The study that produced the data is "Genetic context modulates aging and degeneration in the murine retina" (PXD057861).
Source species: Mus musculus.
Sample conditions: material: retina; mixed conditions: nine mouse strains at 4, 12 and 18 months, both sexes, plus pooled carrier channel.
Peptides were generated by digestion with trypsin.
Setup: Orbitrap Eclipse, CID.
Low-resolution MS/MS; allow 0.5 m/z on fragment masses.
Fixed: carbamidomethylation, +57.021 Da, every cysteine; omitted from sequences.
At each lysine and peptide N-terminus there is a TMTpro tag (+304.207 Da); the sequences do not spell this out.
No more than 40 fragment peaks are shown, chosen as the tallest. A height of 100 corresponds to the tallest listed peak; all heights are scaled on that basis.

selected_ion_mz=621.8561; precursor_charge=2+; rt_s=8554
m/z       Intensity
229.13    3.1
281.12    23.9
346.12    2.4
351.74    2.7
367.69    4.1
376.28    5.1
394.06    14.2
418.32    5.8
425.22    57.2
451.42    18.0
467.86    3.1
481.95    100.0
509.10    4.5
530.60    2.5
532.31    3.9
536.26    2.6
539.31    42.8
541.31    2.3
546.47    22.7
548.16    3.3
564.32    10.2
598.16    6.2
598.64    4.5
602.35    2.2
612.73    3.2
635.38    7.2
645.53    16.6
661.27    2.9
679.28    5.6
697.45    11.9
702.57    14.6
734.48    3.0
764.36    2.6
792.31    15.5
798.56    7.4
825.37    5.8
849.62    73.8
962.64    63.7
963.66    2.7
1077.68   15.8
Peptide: LQVGFIDF (almost certain)
Mods: only the fixed ones
Intensity explained: 48%
Cleavages seen: 7 of 7
Observed mass: 1241.698 Da
Termini: one end was not made by the enzyme
Residues the ladder does not order: none
Interpreted peaks:
| m/z | ion |
|---|---|
| 281.12 | y2 |
| 376.28 | y3-H2O |
| 394.06 | y3 |
| 418.32 | b1 |
| 541.31 | y4 |
| 546.47 | b2 |
| 598.16 | y5 |
| 645.53 | b3 |
| 679.28 | y6-H2O |
| 697.45 | y6 |
| 702.57 | b4 |
| 825.37 | y7 |
| 849.62 | b5 |
| 962.64 | b6 |
| 963.66 | b6+i |
| 1077.68 | b7 |